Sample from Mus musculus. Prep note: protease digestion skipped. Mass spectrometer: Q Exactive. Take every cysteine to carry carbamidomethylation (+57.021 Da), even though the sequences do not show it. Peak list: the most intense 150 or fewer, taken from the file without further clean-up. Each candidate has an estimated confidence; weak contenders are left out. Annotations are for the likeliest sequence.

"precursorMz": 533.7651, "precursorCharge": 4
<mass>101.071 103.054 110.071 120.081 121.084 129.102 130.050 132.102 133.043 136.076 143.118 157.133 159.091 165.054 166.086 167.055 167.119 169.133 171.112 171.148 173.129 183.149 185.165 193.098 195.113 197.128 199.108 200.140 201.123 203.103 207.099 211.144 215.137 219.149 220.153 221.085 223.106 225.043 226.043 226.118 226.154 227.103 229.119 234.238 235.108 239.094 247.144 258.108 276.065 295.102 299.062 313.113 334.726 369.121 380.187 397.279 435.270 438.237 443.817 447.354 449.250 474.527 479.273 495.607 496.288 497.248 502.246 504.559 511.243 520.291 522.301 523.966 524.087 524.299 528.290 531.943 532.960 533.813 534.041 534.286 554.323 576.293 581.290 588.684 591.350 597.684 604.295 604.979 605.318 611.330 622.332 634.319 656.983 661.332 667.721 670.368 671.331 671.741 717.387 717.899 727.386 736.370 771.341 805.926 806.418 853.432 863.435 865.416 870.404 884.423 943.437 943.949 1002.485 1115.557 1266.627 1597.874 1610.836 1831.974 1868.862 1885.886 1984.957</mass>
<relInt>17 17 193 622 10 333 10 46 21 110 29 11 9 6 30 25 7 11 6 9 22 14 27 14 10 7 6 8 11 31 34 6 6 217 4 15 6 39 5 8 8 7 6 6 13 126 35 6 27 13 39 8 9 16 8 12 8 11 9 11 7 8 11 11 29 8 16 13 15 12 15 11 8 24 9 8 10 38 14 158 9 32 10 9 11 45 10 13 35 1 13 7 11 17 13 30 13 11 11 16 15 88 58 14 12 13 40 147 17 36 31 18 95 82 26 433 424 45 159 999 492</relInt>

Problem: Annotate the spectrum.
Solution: y5 622.332 | y6 736.370 | y7 865.416 | y8 1002.485 | y9 1115.557 | y11 2+ 671.331 | y13 1610.836 | y13 2+ 805.926 | y14 2+ 863.435 | y15 1885.886 | y15 2+ 943.437 | y16 1984.957 | b2 247.144 | b10 2+ 634.319 | y15-NH3 1868.862 | a2 219.149 | internal PE-CO 199.108 | internal DI-CO 201.123 | internal PE 227.103 | internal DI 229.119 | internal CD 276.065 | internal IRPE 496.288 | imm H 110.071 | imm F 120.081 | imm C(cam) 133.043 | imm Y 136.076 | imm F isotope 121.084 | a2 isotope 220.153

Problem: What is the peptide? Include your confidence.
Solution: FVCDIRPEIHENYRING (0.99)

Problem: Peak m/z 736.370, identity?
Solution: What appears at m/z 736.370 is y6, namely the last 6 residues (NYRING), charge 1+.

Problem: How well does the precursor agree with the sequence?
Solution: Calculated m/z: 533.7640; error: +2.1 ppm.

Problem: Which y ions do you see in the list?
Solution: y5, y6, y7, y8, y9, y11, y13, y14, y15 and y16.

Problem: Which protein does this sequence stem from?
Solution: V-type proton ATPase subunit G 1 (Atp6v1g1, Q9CR51), residues 102 to 118.